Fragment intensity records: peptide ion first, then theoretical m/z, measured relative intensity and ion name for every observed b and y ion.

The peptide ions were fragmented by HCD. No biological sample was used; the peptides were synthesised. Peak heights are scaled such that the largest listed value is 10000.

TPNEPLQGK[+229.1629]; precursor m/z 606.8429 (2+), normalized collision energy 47
199.108 (5098) = b2
313.151 (2700) = b3
376.276 (3601) = y1
386.250 (200) = y5++
433.297 (10000) = y2
442.193 (800) = b4
561.356 (5898) = y3
674.440 (2400) = y4
771.493 (4800) = y5
900.535 (200) = y6

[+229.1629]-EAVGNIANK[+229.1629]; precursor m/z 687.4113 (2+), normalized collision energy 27
359.213 (3501) = b1
376.276 (4399) = y1
430.250 (4900) = b2
490.319 (3201) = y2
529.318 (10000) = b3
561.356 (5498) = y3
674.440 (2200) = y4
700.383 (2900) = b5
813.467 (3799) = b6
845.504 (7900) = y6
884.504 (2900) = b7
944.573 (3301) = y7
998.547 (2000) = b8
1015.610 (3000) = y8

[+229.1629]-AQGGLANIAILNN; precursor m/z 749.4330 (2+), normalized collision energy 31
133.061 (1041) = y1
247.104 (5000) = y2
301.207 (208) = b1
360.188 (2917) = y3
429.266 (625) = b2
473.272 (625) = y4
486.287 (208) = b3
543.309 (834) = b4
544.309 (417) = y5
656.393 (2917) = b5
657.393 (625) = y6
727.430 (2917) = b6
841.473 (10000) = b7
842.473 (2500) = y8
954.557 (3751) = b8
955.557 (1250) = y9
1025.594 (8749) = b9
1138.678 (4166) = b10
1251.762 (1250) = b11

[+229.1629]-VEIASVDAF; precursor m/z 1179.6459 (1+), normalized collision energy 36
166.086 (100) = y1
329.239 (3101) = b1
458.281 (10000) = b2
571.365 (4099) = b3
642.402 (3999) = b4
729.434 (3101) = b5
828.503 (300) = b6
943.530 (2400) = b7
1014.567 (300) = b8

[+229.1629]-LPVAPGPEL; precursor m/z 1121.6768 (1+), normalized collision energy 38
261.145 (200) = y2
343.254 (10000) = b1
358.197 (3000) = y3
415.219 (1300) = y4
440.307 (2600) = b2
512.271 (4700) = y5
539.375 (5298) = b3
583.309 (1000) = y6
610.413 (3301) = b4
764.487 (200) = b6
779.430 (100) = y8

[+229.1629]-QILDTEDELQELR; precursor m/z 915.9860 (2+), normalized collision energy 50
175.119 (5601) = y1
288.203 (3101) = y2
358.229 (10000) = b1
417.246 (300) = y3
471.313 (3101) = b2
545.304 (200) = y4
584.397 (1200) = b3
658.388 (400) = y5
699.424 (2200) = b4
787.431 (400) = y6
800.472 (400) = b5
929.514 (100) = b6
1044.541 (600) = b7

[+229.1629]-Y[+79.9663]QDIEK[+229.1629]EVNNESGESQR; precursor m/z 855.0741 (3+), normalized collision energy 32
175.119 (4600) = y1
303.178 (1000) = y2
390.210 (5098) = y3
473.200 (2000) = b1
576.274 (1100) = y5
601.258 (800) = b2
658.339 (2800) = b6++
663.306 (3501) = y6
716.285 (9302) = b3
722.860 (5000) = b7++
772.394 (3899) = b8++
792.348 (1100) = y7
803.405 (4700) = y12++
829.416 (7500) = b9++
867.926 (2000) = y13++
886.437 (1500) = b10++
906.391 (1200) = y8
924.468 (10000) = y14++
950.958 (3000) = b11++
958.412 (2200) = b5
981.982 (700) = y15++
1020.434 (2300) = y9
1022.985 (700) = b13++
1046.011 (500) = y16++
1087.506 (2800) = b14++
1119.503 (1400) = y10
1131.022 (600) = b15++
1195.052 (2400) = b16++
1248.545 (800) = y11

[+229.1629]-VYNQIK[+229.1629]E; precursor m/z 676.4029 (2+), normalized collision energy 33
329.239 (10000) = b1
492.302 (3201) = b2
505.318 (4900) = y2
602.876 (9199) = b6++
606.345 (2300) = b3
618.402 (2400) = y3
734.403 (2900) = b4
746.461 (1200) = y4
847.488 (2900) = b5
860.504 (3301) = y5
1023.567 (8999) = y6